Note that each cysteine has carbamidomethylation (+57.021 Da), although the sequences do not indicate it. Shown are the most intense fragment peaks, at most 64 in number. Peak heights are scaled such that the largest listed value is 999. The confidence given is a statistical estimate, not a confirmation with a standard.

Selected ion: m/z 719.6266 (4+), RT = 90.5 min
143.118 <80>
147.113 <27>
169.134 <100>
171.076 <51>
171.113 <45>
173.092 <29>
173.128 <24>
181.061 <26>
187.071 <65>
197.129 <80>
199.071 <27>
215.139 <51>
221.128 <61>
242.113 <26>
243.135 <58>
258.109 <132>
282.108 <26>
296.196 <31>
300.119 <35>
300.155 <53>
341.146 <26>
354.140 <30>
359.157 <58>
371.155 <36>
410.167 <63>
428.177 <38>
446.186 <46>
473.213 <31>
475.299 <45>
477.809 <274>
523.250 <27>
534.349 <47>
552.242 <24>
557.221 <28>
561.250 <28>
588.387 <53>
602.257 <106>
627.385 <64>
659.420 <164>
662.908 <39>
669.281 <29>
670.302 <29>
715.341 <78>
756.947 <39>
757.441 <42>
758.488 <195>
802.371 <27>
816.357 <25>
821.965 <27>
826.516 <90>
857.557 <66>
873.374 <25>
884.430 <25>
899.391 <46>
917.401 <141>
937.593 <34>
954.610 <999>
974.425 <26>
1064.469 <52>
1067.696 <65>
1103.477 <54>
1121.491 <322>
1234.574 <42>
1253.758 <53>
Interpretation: TFSHELSDFGLESTAGEIPVVAIRTAK
Match confidence: 99%
Modifications: none
Theoretical neutral mass: 2874.4763 Da
Precursor mass error: +0.3 ppm
Share of listed intensity explained: 83%
Bond coverage: 19 of 26
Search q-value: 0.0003
Neutral mass: 2874.477 Da
Interpreted peaks: internal GL-CO (143.118), y(1) (147.113), internal PV-CO (169.134), internal GL (171.113), internal TA (173.092), internal GE (187.071), internal PV (197.129), internal EL-CO (215.139), a(2) (221.128), internal EL (243.135), internal AGE (258.109), internal PVV (296.196), internal GLE (300.155), internal SHE (354.140), internal TAGE (359.157), b(4) (473.213), y(4) (475.299), y(9)(2+) (477.809), y(10)(2+) (534.349), b(10)-H2O(2+) (552.242), b(10)(2+) (561.250), y(5) (588.387), b(5) (602.257), y(12)(2+) (627.385), y(6) (659.420), y(13)(2+) (662.908), b(6) (715.341), y(15)(2+) (756.947), y(7) (758.488), b(7) (802.371), y(8) (857.557), b(8)-H2O (899.391), b(8) (917.401), y(9) (954.610), b(9) (1064.469), y(10) (1067.696), b(10)-H2O (1103.477), b(10) (1121.491), b(11) (1234.574), y(12) (1253.758)

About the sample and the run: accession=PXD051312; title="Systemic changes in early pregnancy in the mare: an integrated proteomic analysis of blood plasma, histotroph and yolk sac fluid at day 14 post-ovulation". Species: Equus caballus. Protease: trypsin. The spectra were recorded with HCD fragmentation.